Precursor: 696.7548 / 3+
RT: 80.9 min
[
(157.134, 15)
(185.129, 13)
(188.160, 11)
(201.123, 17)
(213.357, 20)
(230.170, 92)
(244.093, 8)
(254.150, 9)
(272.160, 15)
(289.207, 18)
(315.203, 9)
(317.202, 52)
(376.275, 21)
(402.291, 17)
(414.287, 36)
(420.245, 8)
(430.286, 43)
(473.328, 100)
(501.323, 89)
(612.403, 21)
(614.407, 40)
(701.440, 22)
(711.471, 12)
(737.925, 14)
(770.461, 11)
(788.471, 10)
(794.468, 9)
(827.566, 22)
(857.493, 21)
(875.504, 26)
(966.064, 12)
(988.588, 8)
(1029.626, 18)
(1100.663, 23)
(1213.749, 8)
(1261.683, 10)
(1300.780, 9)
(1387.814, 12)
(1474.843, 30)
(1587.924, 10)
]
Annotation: y1 +K(tmt) (376.275), y2 +P (473.328), y5 +VVR (827.566), y5++ (414.287), y7 +SD (1029.626), y8 +A (1100.663), y9 +L (1213.749), y10 +S (1300.780), y11 +S (1387.814), y12 +S (1474.843), y12++ (737.925), y13 +I (1587.924), y13++ (794.468), b1 +(tmt)-S (317.202), b2 +L (430.286), b3 +A (501.323), b4 +I (614.407), b5 +S (701.440), b6 +S (788.471), b7 +S (875.504), b8 +L (988.588), b11 +ASD (1261.683), y3-NH3 (612.403), y4-NH3 (711.471), b6-H2O (770.461), b7-H2O (857.493), a1 (289.207), a2 (402.291), LA-CO internal (157.134), LA internal (185.129), IS internal (201.123), AIS-H2O internal (254.150), AIS internal (272.160), intact tag (230.170)
Candidate: (tmt)-SLAISSSLASDVVRPK(tmt)
Posterior probability: 99%
Molecular formula: C86[13C]8H164N22[15N]2O28; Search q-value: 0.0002; Protein's organism: Mus musculus; Precursor neutral mass: 2087.243 Da; Order not fixed by the main ion series: S10-D11, V12-R14

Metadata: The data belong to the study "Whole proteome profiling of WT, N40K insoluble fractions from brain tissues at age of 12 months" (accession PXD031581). The sample was sourced from Mus musculus. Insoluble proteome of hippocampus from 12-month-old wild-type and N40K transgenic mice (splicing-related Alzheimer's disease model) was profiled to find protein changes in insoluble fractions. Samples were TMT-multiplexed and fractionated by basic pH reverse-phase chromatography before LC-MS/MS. Sample conditions: run type: fraction series; material: hippocampus; time: 12 months of age; extract: RIPA-insoluble fraction (8 M urea, 2% SDS); tmt mix: wild type and N40K transgenic; fraction: 25. Digested with trypsin. MS instrument: Q Exactive HF | fragmentation: HCD.